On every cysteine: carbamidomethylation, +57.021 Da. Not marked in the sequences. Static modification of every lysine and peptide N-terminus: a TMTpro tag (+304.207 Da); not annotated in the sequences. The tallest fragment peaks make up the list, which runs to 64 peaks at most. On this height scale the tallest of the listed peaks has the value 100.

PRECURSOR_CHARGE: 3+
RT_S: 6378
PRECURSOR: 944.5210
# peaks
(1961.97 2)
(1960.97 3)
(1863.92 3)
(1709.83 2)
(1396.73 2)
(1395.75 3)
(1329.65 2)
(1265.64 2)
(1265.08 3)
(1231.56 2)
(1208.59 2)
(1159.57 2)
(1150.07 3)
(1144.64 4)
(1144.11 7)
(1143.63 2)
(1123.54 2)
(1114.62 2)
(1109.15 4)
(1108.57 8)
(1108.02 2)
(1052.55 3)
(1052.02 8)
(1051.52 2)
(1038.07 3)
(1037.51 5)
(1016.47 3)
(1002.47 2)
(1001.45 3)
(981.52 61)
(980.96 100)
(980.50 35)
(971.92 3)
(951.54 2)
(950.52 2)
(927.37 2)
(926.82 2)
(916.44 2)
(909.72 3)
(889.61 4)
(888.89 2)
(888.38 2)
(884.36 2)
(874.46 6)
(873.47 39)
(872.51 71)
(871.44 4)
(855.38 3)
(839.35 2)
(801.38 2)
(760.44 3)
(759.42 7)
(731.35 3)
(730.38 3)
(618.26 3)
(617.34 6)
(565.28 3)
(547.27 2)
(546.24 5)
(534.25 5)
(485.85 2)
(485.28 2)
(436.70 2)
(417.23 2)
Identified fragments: y3 +LER 417.23; y4 +E 546.24; y5 +A 617.34; y6 +L 730.38; y7 +A 801.38; y9 +EA 1001.45; y10 +L 1114.62; y13 +PAL 1395.75; y20^2 1037.51; y22^2 +PQ 1150.07; b3 +AGT 534.25; b5 +PQ 759.42; b9 1123.54; b19^2 1051.52; y8 or b6 872.51; y19^2 or b17^2 980.50; y4+i 547.27; y5+i 618.26; b5+i 760.44; y9+i 1002.47; y13+i 1396.73
Sequence: AGTPQLPPGPTDPALLEAALAELER - 0.98
Modified residues: only the fixed ones; Theoretical neutral mass: 2830.5401 Da; Explained intensity: 35%; Bond coverage: 11 of 24; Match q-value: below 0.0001; Precursor neutral mass: 2830.541 Da; Order not fixed by the main ion series: A1-T3, P4-Q5, L6-G9, P10-D12, P13-L15, E17-A18, L23-R25

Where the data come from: The sample is from Streptomyces formicae. Sample details: material: whole-cell biomass; medium: SFM agar; time: 5 days growth. The proteins were cleaved with trypsin. For these measurements the instrument was Orbitrap Eclipse and fragmentation was done by CID. Fragments were measured at unit resolution, so match them within 0.5 m/z.